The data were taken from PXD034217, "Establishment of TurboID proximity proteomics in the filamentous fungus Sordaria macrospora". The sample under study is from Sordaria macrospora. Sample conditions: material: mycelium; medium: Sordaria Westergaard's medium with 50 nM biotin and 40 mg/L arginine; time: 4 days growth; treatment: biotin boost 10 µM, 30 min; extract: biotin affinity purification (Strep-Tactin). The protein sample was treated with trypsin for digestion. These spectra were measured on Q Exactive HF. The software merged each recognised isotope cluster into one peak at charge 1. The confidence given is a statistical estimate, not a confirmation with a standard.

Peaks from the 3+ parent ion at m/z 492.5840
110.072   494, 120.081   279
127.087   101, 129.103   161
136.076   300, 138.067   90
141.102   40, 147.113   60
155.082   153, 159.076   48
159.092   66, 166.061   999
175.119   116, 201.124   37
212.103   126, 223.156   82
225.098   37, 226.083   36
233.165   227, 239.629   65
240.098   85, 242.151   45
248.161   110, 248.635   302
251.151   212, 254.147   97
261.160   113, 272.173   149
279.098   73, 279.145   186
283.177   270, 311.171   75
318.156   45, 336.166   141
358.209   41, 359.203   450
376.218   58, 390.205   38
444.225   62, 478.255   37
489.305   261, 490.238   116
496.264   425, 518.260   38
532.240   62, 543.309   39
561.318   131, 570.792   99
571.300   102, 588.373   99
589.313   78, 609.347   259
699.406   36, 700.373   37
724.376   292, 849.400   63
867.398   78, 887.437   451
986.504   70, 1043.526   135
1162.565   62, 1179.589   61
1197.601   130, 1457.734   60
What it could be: {"(fo)-HIGPGVYDIHSPR": "85%"}
Formula: C66H98N20O19
Error: -1.0 ppm
Matched intensity: 73%
Neutral mass: 1474.730 Da
Residues the ladder does not order: none
Annotated peaks:
ion	m/z
b1	166.061
immonium H	110.072
y7	887.437
y3	359.203
y4	496.264
y4++	248.635
immonium Y	136.076
y6	724.376
y5	609.347
a2	251.151
b2	279.145
internal-GP	155.082
y2	272.173
b3	336.166
y9	1043.526
a6	561.318
y11	1197.601
internal-GPG	212.103
y1	175.119
b5	490.238
b6-H2O	571.300
internal-GP-CO	127.087
y10++	570.792
a1	138.067
b8	867.398
b6	589.313
internal-GPGV	311.171
internal-YD	279.098
y8	986.504
y4-H2O++	239.629
b8-H2O	849.400
y7++	444.225
internal-PGVYD	532.240
y11-H2O	1179.589
b3-H2O	318.156
internal-HS	225.098
y4-H2O	478.255